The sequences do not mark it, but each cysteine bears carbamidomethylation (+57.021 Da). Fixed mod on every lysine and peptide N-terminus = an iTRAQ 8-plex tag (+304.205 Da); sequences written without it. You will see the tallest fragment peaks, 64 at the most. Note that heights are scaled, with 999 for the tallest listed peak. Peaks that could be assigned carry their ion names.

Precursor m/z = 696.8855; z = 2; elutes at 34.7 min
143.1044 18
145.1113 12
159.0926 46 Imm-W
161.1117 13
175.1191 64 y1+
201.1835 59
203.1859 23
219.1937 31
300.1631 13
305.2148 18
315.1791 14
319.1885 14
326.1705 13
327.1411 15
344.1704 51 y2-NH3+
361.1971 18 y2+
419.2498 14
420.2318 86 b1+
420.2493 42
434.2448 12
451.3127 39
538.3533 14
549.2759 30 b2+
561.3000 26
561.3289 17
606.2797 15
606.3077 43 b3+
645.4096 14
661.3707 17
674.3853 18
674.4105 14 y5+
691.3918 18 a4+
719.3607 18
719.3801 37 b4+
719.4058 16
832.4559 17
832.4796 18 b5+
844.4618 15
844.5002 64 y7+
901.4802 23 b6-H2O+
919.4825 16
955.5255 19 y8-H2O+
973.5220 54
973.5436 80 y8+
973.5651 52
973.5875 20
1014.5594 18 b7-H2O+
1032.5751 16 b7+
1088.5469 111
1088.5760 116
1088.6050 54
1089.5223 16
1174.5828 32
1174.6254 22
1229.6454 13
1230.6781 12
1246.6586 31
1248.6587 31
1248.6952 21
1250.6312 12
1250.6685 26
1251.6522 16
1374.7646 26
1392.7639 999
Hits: {"DEGIISLWR": 0.99}
Elemental formula: C56[13C]7H101N16[15N]O18
Calculated mass: 1391.7716 Da
Explained intensity: 23%
Backbone bonds with an ion: 7 of 8
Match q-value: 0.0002
Order taken from the database: S6-L7

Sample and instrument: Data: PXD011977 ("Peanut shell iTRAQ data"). The sample under study is from Arachis hypogaea. iTRAQ-labelled peptides pooled, fractionated by high-pH (pH 9.8) reversed-phase HPLC on a Prominence system, fractions analysed on a TripleTOF 5600. Sample details: run type: fraction series; material: shell; extract: high-pH reversed-phase peptide fraction; itraq channels: mixed treatment conditions. enzyme=trypsin. MS used: TripleTOF 5600.